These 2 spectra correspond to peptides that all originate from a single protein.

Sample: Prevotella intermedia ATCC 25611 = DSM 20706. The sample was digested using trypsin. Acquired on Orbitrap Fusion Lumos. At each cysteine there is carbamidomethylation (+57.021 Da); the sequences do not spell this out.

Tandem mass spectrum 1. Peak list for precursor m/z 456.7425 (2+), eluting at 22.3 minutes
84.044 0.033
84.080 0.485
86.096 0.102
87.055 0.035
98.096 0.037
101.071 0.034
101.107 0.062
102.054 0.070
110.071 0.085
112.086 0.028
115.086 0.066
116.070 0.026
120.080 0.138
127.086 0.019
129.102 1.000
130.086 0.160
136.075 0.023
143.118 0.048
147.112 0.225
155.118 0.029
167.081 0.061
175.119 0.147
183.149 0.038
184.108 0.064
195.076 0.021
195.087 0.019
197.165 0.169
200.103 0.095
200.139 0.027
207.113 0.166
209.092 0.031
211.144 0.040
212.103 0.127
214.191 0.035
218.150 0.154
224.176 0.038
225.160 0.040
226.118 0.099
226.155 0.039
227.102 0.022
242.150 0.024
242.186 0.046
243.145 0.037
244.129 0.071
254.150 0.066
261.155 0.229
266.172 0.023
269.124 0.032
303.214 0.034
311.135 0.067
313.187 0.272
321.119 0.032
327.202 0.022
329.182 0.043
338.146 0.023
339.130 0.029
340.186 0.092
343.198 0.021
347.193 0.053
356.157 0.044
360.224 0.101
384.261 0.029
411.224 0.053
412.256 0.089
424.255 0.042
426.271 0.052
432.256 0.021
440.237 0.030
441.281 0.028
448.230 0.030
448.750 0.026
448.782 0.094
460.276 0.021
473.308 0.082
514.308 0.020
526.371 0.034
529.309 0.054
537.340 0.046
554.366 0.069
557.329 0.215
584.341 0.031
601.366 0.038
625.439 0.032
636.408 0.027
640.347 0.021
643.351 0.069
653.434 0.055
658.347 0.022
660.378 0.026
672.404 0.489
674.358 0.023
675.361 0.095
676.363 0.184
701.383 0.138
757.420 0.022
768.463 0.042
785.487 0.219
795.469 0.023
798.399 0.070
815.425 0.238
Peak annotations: y1 +K at 147.11 | y2 +A at 218.15 | y3 +E at 347.19 | y4 +L at 460.28 | y5 +P at 557.33 | y7 +GS at 701.38 | y8 +N at 815.43 | b2 +PN at 212.10 | b3 +G at 269.12 | b4 +S at 356.16 | y1-H2O at 129.10 | y1-NH3 at 130.09 | y2-H2O at 200.14 | y3-H2O at 329.18 | y8-NH3 at 798.40 | b2-NH3 at 195.08 | b4-H2O at 338.15 | b4-NH3 at 339.13 | a2 at 184.11 | p-NH3++ at 448.23 | internal PLE at 340.19 | internal PLEA at 411.22 | imm. E-H2O at 84.04 | imm. K-NH3 at 84.08 | imm. L/I at 86.10 | imm. N at 87.06 | imm. K at 101.11 | imm. E at 102.05
Shortlist:
1) PNGSPLEAK, probability 0.99

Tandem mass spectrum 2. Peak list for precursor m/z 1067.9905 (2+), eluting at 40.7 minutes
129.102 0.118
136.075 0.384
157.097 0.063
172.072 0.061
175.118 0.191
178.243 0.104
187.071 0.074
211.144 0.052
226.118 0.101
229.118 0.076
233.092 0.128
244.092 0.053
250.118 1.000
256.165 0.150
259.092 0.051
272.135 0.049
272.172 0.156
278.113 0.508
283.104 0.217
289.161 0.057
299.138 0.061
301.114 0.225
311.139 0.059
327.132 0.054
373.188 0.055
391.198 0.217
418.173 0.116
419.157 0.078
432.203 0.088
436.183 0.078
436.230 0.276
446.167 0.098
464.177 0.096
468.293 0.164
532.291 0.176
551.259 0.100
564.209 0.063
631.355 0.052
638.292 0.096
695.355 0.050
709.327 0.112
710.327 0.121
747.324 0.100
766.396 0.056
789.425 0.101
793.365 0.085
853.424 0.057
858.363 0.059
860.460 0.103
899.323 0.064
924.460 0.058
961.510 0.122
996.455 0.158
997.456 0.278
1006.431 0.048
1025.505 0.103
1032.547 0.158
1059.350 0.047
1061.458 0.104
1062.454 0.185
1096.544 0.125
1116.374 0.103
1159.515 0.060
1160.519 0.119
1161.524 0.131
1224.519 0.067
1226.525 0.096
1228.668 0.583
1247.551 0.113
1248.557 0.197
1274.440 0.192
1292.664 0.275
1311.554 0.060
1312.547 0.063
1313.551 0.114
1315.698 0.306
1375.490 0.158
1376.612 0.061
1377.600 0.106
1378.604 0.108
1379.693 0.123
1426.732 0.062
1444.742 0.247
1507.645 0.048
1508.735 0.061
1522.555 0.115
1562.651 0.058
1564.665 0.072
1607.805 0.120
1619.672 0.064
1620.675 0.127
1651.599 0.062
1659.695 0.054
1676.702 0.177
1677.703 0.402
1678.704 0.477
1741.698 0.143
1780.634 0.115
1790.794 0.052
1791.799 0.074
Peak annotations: y1 +R at 175.12 | y4 +PLM(+15.99) at 532.29 | y5 +Y at 695.36 | y6 +A at 766.40 | y7 +S at 853.42 | y8 +A at 924.46 | y9 +T at 1025.51 | y10 +A at 1096.54 | y12 +PV at 1292.66 | y13 +S at 1379.69 | y14 +E at 1508.74 | b2 +EG at 187.07 | b3 +N at 301.11 | b4 +Y at 464.18 | y4-CH4SO at 468.29 | y5-CH4SO at 631.36 | y7-CH4SO at 789.43 | y8-CH4SO at 860.46 | y9-CH4SO at 961.51 | y10-CH4SO at 1032.55 | y12-CH4SO at 1228.67 | y13-CH4SO at 1315.70 | y14-CH4SO at 1444.74 | y15-CH4SO at 1607.81 | b3-H2O at 283.10 | b4-H2O at 446.17 | a4 at 436.18 | imm. Y at 136.08
Shortlist:
1) EGNYYESPVATASAYPLM(+15.99)R, probability 0.95
2) EGNYYESPVATASAYP(+15.99)LMR, probability 0.05

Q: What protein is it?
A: RagB/SusD family nutrient uptake outer membrane protein (CUB97_06185, A0A2M8M9H4).

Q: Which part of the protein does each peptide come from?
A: PNGSPLEAK (356-364), EGNYYESPVATASAYPLMR (393-411).

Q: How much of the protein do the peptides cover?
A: 28 of 539 residues; coverage 5%.